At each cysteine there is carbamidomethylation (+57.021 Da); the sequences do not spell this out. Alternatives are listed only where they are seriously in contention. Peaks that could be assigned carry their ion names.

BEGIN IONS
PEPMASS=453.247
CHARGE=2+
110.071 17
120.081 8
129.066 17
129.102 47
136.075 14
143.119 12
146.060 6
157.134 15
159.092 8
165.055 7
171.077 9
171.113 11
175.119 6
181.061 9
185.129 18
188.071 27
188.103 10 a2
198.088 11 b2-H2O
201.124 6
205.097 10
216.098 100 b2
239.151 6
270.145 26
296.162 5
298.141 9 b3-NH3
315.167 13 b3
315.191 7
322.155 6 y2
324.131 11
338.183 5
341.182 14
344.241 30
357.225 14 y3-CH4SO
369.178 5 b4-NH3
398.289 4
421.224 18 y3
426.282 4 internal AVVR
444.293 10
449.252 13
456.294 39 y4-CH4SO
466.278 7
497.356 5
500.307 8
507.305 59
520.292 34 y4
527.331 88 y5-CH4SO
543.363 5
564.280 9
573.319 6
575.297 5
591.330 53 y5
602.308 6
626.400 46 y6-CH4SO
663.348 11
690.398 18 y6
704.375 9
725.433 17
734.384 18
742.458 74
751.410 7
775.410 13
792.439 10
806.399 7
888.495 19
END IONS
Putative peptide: TNVAVVRM(ox)
Estimated confidence: near certain, 99%
Formula: C37H68N12O12S | Monoisotopic mass: 904.4800 Da | Explained intensity: 41% | Bonds covered: 5 of 7 | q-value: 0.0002 | Source protein: Ribosome maturation protein SBDS (sbds-1, Q23202) | Residues: 15-22 | Organism: Caenorhabditis elegans | Precursor neutral mass: 904.479 Da | Residues the ladder does not order: T1-N2, R7-M8

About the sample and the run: Species of origin: Caenorhabditis elegans. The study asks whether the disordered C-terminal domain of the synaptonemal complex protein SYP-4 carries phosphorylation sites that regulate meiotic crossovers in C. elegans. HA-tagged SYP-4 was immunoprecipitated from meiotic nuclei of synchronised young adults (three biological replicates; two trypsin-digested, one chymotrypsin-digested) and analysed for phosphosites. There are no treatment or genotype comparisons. Sample details: strain: syp-4::ha(ie29); gfp::cosa-1(meIs8); genotype: HA-tagged SYP-4, GFP-tagged COSA-1; material: meiotic nuclei from germline; time: young adult (48 hours after L1); medium: peptone-enriched nematode growth medium with E. coli OP50; treatment: bait: anti-HA antibody (SYP-4::HA); extract: anti-HA immunoprecipitation, in-gel digestion. Peptides were produced with chymotrypsin as the protease.